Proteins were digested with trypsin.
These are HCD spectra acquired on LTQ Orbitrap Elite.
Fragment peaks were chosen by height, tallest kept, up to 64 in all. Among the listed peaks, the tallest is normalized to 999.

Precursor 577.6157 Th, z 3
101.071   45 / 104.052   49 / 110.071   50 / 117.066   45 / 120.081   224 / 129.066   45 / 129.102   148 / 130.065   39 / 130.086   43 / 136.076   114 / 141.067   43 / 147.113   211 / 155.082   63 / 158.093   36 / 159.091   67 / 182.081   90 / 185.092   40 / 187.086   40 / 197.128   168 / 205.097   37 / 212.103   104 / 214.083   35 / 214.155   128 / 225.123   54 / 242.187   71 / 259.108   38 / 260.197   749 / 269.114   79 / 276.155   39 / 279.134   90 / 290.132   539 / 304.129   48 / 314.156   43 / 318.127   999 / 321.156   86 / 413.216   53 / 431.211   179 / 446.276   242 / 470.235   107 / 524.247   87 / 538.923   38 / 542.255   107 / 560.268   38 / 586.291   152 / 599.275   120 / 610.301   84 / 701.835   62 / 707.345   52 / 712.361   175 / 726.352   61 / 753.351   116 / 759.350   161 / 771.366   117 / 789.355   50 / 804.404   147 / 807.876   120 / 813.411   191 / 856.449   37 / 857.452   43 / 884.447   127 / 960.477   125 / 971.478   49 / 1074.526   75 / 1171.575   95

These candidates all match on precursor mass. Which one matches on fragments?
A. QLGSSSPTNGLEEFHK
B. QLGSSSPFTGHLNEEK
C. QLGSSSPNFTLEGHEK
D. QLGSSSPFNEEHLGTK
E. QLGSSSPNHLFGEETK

C
Matches (b and y ions) = 5 for A, 7 for B, 13 for C, 7 for D and 7 for E.

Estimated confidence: secure
Fragment ions: 101.071 is a1 | 110.071 is immonium H | 120.081 is immonium F | 129.102 is y1-H2O | 130.086 is y1-NH3 | 147.113 is y1 | 214.155 is a2 | 225.123 is b2-NH3 | 276.155 is y2 | 413.216 is y3 | 470.235 is y4 | 542.255 is b6-H2O | 560.268 is b6 | 586.291 is y10++ | 599.275 is y5 | 712.361 is y6 | 753.351 is b8-H2O | 771.366 is b8 | 813.411 is y7 | 960.477 is y8 | 1074.526 is y9 | 1171.575 is y10